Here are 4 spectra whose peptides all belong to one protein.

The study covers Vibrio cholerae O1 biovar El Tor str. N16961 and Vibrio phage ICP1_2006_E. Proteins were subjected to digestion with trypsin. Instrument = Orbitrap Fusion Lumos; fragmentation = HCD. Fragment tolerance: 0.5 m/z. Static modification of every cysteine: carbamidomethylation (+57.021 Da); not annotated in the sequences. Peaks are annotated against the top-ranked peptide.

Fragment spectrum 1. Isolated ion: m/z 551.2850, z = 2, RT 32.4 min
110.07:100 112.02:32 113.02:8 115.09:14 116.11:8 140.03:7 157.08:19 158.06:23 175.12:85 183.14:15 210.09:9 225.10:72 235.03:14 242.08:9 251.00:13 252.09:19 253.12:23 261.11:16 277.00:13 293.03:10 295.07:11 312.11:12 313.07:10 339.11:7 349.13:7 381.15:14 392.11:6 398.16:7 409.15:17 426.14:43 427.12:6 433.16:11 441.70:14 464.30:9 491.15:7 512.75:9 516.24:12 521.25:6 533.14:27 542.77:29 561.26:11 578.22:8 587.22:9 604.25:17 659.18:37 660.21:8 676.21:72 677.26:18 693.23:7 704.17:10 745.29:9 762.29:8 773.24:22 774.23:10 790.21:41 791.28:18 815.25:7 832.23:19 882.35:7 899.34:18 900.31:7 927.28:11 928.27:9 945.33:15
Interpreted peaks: y1 (175.12) | y2 (312.11) | y3 (426.14) | y5 (704.17) | y6 (832.23) | y7 (945.33) | b3 (398.16) | b4 (561.26) | b5 (676.21) | b6 (790.21) | b7 (927.28) | y1-H2O (157.08) | y2-NH3 (295.07) | y6-NH3 (815.25) | b2-H2O (252.09) | b2-NH3 (253.12) | b3-NH3 (381.15) | b5-NH3 (659.18) | b6-NH3 (773.24) | a2 (242.08) | a6 (762.29) | a7 (899.34) | b7++ or y7-H2O++ (464.30) | imm(H) (110.07) | y3 isotope (427.12) | b5-NH3 isotope (660.21) | b5 isotope (677.26) | b6-NH3 isotope (774.23) | b6 isotope (791.28)
Assignment: RIQYDNHR [99%]

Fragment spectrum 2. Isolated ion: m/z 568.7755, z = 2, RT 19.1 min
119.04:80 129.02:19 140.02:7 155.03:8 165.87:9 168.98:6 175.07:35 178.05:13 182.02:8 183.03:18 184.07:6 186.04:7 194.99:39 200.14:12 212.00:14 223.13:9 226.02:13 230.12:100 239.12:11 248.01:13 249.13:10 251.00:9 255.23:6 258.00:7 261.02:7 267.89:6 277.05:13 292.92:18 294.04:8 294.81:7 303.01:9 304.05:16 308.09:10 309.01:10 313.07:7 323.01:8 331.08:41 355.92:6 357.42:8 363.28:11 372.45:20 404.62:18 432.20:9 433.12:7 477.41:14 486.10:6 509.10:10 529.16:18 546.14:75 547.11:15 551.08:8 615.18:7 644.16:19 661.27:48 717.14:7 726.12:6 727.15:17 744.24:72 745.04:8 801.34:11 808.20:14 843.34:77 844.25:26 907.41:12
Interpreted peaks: y1 (175.07) | y2 (304.05) | y3 (432.20) | y4 (546.14) | y5 (661.27) | y5++ (331.08) | y6 (808.20) | y6++ (404.62) | y7 (907.41) | b2 (230.12) | y4-NH3 (529.16) | y5-NH3 (644.16) | b2-H2O (212.00) | y4 isotope (547.11)
Assignment: TQVM[Oxidation]DNKER [99%]

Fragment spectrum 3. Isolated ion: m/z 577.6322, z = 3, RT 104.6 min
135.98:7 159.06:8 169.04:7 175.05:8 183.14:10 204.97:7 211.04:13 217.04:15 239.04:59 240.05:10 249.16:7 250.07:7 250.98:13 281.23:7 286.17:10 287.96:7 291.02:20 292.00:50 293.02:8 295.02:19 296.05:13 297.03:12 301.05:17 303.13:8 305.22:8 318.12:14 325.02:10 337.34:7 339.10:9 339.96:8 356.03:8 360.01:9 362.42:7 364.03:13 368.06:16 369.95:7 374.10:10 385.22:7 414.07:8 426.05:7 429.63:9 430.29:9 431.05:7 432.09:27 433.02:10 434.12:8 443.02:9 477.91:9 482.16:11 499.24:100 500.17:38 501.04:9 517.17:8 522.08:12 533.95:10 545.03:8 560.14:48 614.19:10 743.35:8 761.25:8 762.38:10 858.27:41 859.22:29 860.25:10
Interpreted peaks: y1 (175.05) | y2 (303.13) | y4 (499.24) | y5 (614.19) | y6 (761.25) | y7 (858.27) | y7++ (429.63) | b2 (318.12) | b3 (432.09) | b4 (545.03) | y2-NH3 (286.17) | y3-NH3 (385.22) | y4-NH3 (482.16) | b3-H2O (414.07) | a4 (517.17) | imm(W) (159.06) | b3 isotope (433.02) | y4 isotope (500.17)
Assignment: MWNIQSIPFDPVQR [99%]

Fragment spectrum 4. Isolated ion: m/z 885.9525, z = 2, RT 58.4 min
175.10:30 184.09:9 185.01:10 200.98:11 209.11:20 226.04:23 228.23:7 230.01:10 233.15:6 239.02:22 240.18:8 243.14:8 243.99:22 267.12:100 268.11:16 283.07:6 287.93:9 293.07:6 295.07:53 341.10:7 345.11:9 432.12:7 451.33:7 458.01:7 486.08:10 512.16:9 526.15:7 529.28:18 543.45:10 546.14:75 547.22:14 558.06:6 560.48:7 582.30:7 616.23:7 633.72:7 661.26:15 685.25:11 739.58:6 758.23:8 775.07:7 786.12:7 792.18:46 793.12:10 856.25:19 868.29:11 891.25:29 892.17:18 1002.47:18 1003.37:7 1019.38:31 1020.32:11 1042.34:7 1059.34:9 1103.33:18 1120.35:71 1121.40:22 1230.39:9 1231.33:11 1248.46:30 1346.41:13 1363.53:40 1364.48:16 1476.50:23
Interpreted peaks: y1 (175.10) | y3 (432.12) | y4 (546.14) | y5 (661.26) | y6 (792.18) | y7 (891.25) | y8 (1019.38) | y9 (1120.35) | y9++ (560.48) | y10 (1248.46) | y11 (1363.53) | y12 (1476.50) | b2 (295.07) | y6-NH3 (775.07) | y9-NH3 (1103.33) | y10-H2O (1230.39) | y11-NH3 (1346.41) | a2 (267.12) | y4 isotope (547.22) | y6 isotope (793.12) | y7 isotope (892.17) | y8 isotope (1020.32) | y9 isotope (1121.40) | y11 isotope (1364.48)
Assignment: FFIDKTQVMDNKER [99%]

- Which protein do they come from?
  Uncharacterized protein ORF85 (ORF85, F1D1A7, Vibrio phage).

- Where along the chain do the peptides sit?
  MWNIQSIPFDPVQR (1-14), RIQYDNHR (234-241), FFIDKTQVMDNKER (303-316), TQVMDNKER (308-316).

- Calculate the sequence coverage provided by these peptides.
  Covered residues: 36/325 (11%).